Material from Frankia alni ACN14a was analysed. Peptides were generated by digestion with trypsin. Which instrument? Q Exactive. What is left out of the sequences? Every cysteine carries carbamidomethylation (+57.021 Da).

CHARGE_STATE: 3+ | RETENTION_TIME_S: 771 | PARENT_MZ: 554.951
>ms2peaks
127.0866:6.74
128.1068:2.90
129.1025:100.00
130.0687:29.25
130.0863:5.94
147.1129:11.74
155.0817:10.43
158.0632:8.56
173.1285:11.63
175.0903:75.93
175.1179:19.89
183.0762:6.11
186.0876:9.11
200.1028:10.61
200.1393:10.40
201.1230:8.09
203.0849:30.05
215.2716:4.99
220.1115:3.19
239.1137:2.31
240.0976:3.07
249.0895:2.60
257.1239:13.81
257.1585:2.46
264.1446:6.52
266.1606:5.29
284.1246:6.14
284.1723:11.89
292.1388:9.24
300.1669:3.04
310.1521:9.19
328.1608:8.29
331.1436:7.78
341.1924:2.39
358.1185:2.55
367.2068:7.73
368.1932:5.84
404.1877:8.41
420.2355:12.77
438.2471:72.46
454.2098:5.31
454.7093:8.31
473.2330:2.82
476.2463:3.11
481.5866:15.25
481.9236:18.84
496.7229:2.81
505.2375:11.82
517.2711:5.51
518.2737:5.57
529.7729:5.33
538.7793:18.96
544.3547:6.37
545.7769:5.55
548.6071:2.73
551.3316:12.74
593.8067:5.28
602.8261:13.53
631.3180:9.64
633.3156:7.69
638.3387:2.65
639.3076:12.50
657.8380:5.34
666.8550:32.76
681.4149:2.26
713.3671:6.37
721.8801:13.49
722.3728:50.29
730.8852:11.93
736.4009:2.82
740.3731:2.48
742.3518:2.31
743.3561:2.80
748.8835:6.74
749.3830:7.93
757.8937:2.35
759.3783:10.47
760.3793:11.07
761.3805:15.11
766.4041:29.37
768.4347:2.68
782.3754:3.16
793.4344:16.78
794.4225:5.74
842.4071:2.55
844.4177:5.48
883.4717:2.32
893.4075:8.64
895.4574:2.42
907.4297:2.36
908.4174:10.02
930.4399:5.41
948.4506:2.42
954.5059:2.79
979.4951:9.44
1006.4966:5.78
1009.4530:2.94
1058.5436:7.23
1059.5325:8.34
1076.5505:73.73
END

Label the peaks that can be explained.
127.09 = int(PG-CO); 129.10 = y1-H2O; 130.09 = y1-NH3; 147.11 = y1; 155.08 = int(PG); 175.09 = a2; 186.09 = int(QG); 200.10 = int(AQ); 200.14 = int(AK); 203.08 = b2; 257.12 = int(AQG); 266.16 = y2-H2O; 284.12 = int(PGE); 284.17 = y2; 292.14 = int(PGH); 328.16 = int(AQGA); 331.14 = b3; 341.19 = y3; 420.24 = y4-H2O; 438.25 = y4; 529.77 = y11-H2O^2; 538.78 = y11^2; 551.33 = y5; 602.83 = y12^2; 638.34 = y13^2; 666.86 = y14^2; 721.88 = y15-H2O^2; 722.37 = y15-NH3^2; 730.89 = y15^2; 757.89 = y16-NH3^2; 766.40 = y16^2; 793.43 = y8; 979.50 = y10; 1058.54 = y11-H2O; 1059.53 = y11-NH3; 1076.55 = y11

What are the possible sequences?
MAQGAKPGEGGQLPGHK [secure, 99%]
Likely co-fragmented peptide: VTM(ox)QNLNDR, 2+, precursor 553.77. Ions: 175.12 = y1; 201.12 = b2; 404.19 = y3; 517.27 = y4; 631.32 = y5; 759.38 = y6